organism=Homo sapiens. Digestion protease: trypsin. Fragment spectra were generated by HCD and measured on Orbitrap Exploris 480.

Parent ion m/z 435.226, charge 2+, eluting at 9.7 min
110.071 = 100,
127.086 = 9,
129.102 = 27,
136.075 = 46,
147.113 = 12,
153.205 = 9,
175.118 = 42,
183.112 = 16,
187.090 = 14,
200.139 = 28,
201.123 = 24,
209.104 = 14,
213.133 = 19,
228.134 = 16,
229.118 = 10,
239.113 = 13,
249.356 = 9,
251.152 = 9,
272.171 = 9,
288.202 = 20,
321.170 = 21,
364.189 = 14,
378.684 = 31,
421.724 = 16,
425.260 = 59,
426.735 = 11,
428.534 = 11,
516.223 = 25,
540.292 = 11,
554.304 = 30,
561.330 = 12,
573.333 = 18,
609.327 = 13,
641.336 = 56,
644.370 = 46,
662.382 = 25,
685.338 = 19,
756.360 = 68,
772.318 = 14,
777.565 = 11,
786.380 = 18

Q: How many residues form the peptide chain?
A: It has 7 residues.

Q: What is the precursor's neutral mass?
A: 868.437 Da, which is the difference m/z − 1.00728 multiplied by 2.

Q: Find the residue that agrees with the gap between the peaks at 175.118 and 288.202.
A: Gap of 113.084 observed, consistent with residue mass 113.084 for leucine or isoleucine (L/I).

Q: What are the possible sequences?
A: LDTDHLR, probability 99%

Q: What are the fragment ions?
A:
110.071  imm(H)
175.118  y1
201.123  a2
229.118  b2
288.202  y2
321.170  y5²⁺
378.684  y6²⁺
425.260  y3
540.292  y4
641.336  y5
756.360  y6

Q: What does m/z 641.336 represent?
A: The ion observed at m/z 641.336 is y5. It represents the last 5 residues (TDHLR), charge 1+.

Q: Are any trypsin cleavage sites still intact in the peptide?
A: There are none.

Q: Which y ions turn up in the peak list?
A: y1, y2, y3, y4, y5 and y6.

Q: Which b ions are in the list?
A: b2.